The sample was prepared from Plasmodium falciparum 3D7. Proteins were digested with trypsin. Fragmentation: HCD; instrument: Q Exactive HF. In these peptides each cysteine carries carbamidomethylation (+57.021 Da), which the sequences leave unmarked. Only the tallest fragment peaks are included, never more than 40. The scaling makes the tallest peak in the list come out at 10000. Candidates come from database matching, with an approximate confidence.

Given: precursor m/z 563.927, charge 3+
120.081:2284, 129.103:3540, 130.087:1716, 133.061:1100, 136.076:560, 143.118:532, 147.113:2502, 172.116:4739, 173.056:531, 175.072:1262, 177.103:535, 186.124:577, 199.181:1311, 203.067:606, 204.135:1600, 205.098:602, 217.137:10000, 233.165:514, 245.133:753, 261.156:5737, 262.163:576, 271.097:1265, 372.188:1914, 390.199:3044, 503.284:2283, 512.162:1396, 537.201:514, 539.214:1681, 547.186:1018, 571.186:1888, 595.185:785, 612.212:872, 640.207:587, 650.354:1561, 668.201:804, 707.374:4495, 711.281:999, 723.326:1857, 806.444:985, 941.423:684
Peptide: KSDQSSYNNYIENK [fairly high, 90%]
Modifications: none
Calculated mass: 1688.7642 Da
Share of listed intensity explained: 30%
Bond coverage: 4 of 13
Observed mass: 1688.759 Da
Annotated peaks:
- y1 +K, 147.113
- y2 +N, 261.156
- y3 +E, 390.199
- y4 +I, 503.284
- y1-H2O, 129.103
- y1-NH3, 130.087
- y3-H2O, 372.188
- Imm-Y, 136.076